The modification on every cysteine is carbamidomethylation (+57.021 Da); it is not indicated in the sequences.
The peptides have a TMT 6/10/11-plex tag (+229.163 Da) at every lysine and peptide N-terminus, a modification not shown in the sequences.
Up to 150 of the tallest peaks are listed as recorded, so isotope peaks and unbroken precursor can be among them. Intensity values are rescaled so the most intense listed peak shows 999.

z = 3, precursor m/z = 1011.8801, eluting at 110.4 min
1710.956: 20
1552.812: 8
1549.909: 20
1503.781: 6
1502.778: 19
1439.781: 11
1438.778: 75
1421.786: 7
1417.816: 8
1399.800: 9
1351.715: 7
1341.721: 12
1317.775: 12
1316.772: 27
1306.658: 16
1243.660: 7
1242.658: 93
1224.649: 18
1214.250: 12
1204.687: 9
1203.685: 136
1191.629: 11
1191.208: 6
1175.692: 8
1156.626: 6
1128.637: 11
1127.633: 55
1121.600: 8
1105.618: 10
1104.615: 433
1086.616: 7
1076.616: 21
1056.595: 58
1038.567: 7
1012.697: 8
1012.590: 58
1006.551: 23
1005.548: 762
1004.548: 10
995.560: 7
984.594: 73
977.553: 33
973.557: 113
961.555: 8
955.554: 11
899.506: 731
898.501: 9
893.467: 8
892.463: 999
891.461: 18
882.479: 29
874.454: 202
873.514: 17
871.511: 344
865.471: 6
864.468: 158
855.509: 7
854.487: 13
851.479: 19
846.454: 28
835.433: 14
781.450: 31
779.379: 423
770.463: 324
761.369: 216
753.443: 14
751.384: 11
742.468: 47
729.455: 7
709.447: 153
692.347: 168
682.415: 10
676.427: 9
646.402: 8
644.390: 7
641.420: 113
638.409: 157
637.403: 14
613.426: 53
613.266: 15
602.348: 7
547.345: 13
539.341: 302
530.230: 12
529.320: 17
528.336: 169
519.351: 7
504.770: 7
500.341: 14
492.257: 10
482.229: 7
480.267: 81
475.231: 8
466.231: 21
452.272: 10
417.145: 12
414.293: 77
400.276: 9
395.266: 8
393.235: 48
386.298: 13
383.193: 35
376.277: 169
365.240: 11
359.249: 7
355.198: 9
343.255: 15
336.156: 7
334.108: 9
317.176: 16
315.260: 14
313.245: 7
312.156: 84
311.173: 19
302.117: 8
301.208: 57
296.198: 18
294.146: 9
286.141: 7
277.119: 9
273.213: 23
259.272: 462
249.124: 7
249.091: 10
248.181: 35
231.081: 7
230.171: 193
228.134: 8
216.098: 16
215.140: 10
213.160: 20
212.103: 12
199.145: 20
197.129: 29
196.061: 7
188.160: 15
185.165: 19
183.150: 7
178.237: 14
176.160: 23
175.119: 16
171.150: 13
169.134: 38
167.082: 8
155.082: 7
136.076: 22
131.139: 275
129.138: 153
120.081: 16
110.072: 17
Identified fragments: y1 = 376.28, y2 = 539.34, y3 = 638.41, y4 = 709.45, y6 = 973.56, y8 = 1191.63, y9 = 1306.66, y11 = 1502.78, b1 = 393.24, b2 = 480.27, b4 = 692.35, b5 = 779.38, b6 = 892.46, b7 = 1005.55, b8 = 1104.62, b9 = 1203.69, b10 = 1316.77, b11 = 1417.82, y1-NH3 = 359.25, y6-H2O = 955.55, y7-CH4SO = 1056.60, y8-CH4SO = 1127.63, y9-CH4SO = 1242.66, y10-CH4SO = 1341.72, y11-CH4SO = 1438.78, b5-H2O = 761.37, b6-H2O = 874.45, b8-H2O = 1086.62, b11-H2O = 1399.80, b14-NH3 = 1710.96, a1 = 365.24, a2 = 452.27, a5 = 751.38, a6 = 864.47, a7 = 977.55, a8 = 1076.62, a9 = 1175.69, int(PV-CO) = 169.13, int(VV-CO) = 171.15, int(IV-CO) = 185.17, int(PV) = 197.13, int(VV) = 199.15, int(NP) = 212.10, int(IV) = 213.16, int(LT) = 215.14, int(TN) = 216.10, int(M[+15.9949]T-H2O) = 231.08, int(M[+15.9949]T) = 249.09, int(VDA) = 286.14, int(NPV) = 311.17, int(PVD) = 312.16, int(DAM[+15.9949]) = 334.11, int(TYA) = 336.16, int(PVDA) = 383.19, int(PVDAM[+15.9949]) = 530.23, immonium Y = 136.08, intact tag = 230.17, reporter ion = 129.14, reporter ion = 131.14, a6 iso1 = 865.47, b6 iso1 = 893.47, b7 iso1 = 1006.55, b8 iso1 = 1105.62, y8-CH4SO iso1 = 1128.64, b9 iso1 = 1204.69, y9-CH4SO iso1 = 1243.66, b10 iso1 = 1317.78, y11-CH4SO iso1 = 1439.78, y11 iso1 = 1503.78
Assignment: YSPDSIIVVLTNPVDAM[+15.9949]TYAVYK
Reliability: 99%
PTMs: oxidation on M17
Calculated monoisotopic mass: 3032.6186 Da
Error: -0.0 ppm
Intensity explained: 65%
Backbone bonds with an ion: 18 of 22
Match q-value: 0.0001
Protein match: Malate dehydrogenase (mdh, P49814)
Protein's organism: Bacillus subtilis
Precursor neutral mass: 3032.618 Da
Order not shown by the fragments: P3-D4, P13-V14, A16-M17, T18-Y19

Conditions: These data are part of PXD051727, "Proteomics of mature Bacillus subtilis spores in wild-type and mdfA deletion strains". The specimen is from Bacillus subtilis PY79. Conditions of this sample: strain: PY79; material: mature spores; extract: high pH reversed-phase peptide fraction; fraction: 6. The protein sample was treated with trypsin for digestion. Acquisition was done on Orbitrap Fusion.